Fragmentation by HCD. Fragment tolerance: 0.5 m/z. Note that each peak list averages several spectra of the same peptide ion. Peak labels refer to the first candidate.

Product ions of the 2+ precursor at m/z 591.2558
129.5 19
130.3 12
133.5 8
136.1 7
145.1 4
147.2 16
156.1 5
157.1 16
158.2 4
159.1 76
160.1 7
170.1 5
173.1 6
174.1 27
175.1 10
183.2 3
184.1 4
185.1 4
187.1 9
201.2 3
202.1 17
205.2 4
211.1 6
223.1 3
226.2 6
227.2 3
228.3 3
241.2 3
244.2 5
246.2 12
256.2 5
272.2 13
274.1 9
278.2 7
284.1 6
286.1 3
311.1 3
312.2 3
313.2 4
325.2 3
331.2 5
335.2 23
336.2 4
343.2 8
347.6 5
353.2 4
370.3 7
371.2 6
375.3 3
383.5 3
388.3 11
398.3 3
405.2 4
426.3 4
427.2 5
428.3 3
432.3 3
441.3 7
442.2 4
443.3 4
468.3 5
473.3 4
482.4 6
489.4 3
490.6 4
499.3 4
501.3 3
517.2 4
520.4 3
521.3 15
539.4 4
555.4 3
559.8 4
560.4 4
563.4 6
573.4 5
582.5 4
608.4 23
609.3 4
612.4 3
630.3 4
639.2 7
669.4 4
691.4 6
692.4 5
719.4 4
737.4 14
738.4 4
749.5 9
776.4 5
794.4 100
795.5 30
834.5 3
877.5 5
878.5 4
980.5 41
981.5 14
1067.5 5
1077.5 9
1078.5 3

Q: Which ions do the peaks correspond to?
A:
| m/z | ion |
|---|---|
| 147.2 | y1 |
| 278.2 | y2 |
| 335.2 | y3 |
| 521.3 | y4 |
| 608.4 | y5 |
| 737.4 | y6 |
| 794.4 | y7 |
| 980.5 | y8 |
| 1067.5 | y9 |
| 202.1 | b2 |
| 388.3 | b3 |
| 719.4 | y6-18 |
| 776.4 | y7-18 |
| 184.1 | b2-18 |
| 370.3 | b3-18 |
| 427.2 | b4-18 |
| 174.1 | a2 |
| 159.1 | immonium W |
| 609.3 | y5 M+1 |
| 738.4 | y6 M+1 |
| 795.5 | y7 M+1 |
| 981.5 | y8 M+1 |

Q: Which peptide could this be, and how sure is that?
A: NSWGESWGMK (prob. 0.99)

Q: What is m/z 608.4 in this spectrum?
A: The peak at m/z 608.4 is y5: the last 5 residues (SWGMK), charge 1+.

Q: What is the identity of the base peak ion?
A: Assignment for m/z 794.4: y7, i.e. the last 7 residues (GESWGMK), charge 1+.

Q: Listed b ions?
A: b2 and b3.

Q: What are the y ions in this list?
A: y1, y2, y3, y4, y5, y6, y7, y8 and y9.